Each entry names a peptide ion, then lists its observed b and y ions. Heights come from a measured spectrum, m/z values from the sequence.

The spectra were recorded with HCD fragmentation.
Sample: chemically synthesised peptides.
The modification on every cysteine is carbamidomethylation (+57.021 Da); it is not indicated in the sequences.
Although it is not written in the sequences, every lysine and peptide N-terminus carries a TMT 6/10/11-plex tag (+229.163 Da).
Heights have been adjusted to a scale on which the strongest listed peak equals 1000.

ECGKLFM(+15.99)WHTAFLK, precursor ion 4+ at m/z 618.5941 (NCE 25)
376.276 / 428 <y1>
489.360 / 428 <y2>
555.288 / 714 <b9^3+>
588.970 / 1000 <b10^3+>
612.649 / 714 <b11^3+>
636.428 / 714 <y3>
661.672 / 428 <b12^3+>
670.859 / 143 <b7^2+>
699.367 / 143 <b13^3+>
707.465 / 714 <y4>
763.899 / 286 <b8^2+>
808.513 / 571 <y5>
832.428 / 143 <b9^2+>

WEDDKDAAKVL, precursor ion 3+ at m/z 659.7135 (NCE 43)
132.102 / 80 <y1>
231.170 / 660 <y2>
416.250 / 580 <b1>
545.292 / 510 <b2>
566.806 / 70 <b5^2+>
588.428 / 360 <y3>
601.897 / 630 <y7^2+>
624.319 / 1000 <b6^2+>
659.411 / 1000 <y8^2+>
660.319 / 810 <b3>
695.356 / 310 <b8^2+>
730.502 / 680 <y5>
775.346 / 920 <b4>
781.445 / 260 <y10^2+>
845.529 / 200 <y6>
1389.705 / 80 <b8>

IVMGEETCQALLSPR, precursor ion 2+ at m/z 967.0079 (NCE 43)
175.119 / 140 <y1>
272.172 / 280 <y2>
343.254 / 1000 <b1>
359.204 / 140 <y3>
442.323 / 510 <b2>
573.363 / 170 <b3>
585.372 / 70 <y5>
630.385 / 150 <b4>
656.409 / 60 <y6>
759.427 / 220 <b5>
888.470 / 210 <b6>
944.498 / 60 <y8>
989.518 / 90 <b7>
1045.546 / 120 <y9>
1174.589 / 100 <y10>
1360.653 / 90 <y12>
1491.693 / 80 <y13>
1590.761 / 80 <y14>

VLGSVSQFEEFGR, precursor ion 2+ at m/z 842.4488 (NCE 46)
175.119 / 780 <y1>
232.140 / 190 <y2>
329.239 / 1000 <b1>
379.209 / 510 <y3>
442.323 / 320 <b2>
499.344 / 400 <b3>
508.251 / 270 <y4>
586.376 / 770 <b4>
637.294 / 70 <y5>
685.445 / 300 <b5>
772.477 / 190 <b6>
784.362 / 80 <y6>
900.535 / 130 <b7>
912.421 / 30 <y7>
999.453 / 60 <y8>
1047.604 / 20 <b8>
1098.521 / 30 <y9>
1176.646 / 10 <b9>
1185.553 / 20 <y10>
1242.575 / 50 <y11>
1355.659 / 60 <y12>

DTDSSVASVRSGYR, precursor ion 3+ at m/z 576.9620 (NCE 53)
175.119 / 1000 <y1>
338.182 / 70 <y2>
345.197 / 510 <b1>
369.206 / 10 <y6^2+>
395.204 / 150 <y3>
412.722 / 10 <y7^2+>
446.245 / 290 <b2>
482.236 / 250 <y4>
561.272 / 1000 <b3>
584.807 / 20 <y11^2+>
648.304 / 310 <b4>
735.336 / 260 <b5>
834.404 / 30 <b6>
905.441 / 20 <b7>